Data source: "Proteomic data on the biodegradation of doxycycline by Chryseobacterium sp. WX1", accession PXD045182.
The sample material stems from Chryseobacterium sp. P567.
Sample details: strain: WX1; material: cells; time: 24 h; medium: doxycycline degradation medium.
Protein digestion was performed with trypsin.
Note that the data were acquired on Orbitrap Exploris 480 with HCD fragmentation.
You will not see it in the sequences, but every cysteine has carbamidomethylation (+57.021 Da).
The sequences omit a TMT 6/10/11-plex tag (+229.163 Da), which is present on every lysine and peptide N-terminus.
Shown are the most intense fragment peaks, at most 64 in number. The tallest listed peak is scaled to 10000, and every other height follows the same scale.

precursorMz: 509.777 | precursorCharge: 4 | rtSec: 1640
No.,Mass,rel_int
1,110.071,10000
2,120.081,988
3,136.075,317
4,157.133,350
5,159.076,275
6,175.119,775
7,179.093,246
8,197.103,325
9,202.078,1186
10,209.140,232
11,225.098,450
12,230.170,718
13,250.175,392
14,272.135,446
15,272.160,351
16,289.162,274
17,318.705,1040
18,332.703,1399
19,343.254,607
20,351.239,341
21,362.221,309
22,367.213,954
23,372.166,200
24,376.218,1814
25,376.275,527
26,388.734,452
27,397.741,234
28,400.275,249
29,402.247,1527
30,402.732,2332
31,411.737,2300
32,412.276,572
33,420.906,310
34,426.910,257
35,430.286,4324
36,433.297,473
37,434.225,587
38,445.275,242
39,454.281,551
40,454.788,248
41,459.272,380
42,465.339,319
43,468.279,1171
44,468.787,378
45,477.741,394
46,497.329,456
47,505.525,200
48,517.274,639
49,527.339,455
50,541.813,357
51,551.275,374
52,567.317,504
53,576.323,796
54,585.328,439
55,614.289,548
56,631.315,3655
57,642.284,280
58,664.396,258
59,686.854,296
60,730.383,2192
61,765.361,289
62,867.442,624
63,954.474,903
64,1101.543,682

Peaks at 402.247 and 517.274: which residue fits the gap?
The difference is 115.027, which corresponds to aspartate (D), residue mass 115.027.

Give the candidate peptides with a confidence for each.
LSPHSAIFSHVNDINR
ID confidence: confident

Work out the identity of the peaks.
{"110.071": "H immonium", "430.286": "b2", "631.315": "y5", "402.732": "b6-H2O^2", "411.737": "b6^2", "730.383": "y6", "376.218": "b5^2", "402.247": "y3", "332.703": "b4^2", "468.279": "b7^2", "120.081": "F immonium", "367.213": "b5-H2O^2", "954.474": "y8", "576.323": "b9-H2O^2", "175.119": "y1", "230.170": "whole tag", "1101.543": "y9", "517.274": "y4", "867.442": "y7", "343.254": "b1", "434.225": "y7^2", "412.276": "b2-H2O", "614.289": "y5-NH3", "527.339": "b3", "225.098": "HS internal", "272.135": "y2-NH3", "585.328": "b9^2", "477.741": "y8^2", "459.272": "b7-H2O^2", "551.275": "y9^2", "541.813": "b8^2", "272.160": "SAI internal", "197.103": "HS-CO internal", "686.854": "y12^2", "159.076": "SA internal", "289.162": "y2", "664.396": "b4", "372.166": "FSH internal", "505.525": "prec-NH3^4"}

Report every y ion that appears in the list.
y1, y2, y3, y4, y5, y6, y7, y8, y9 and y12.

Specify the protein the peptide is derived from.
NAD(P)/FAD-dependent oxidoreductase (EU348_12960, A0A411DNY6, Chryseobacterium indologenes), residues 180 to 195.

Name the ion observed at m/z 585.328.
The ion observed at m/z 585.328 is b9^2. It represents the first 9 residues (LSPHSAIFS), charge 2+.

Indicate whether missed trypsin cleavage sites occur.
There are none.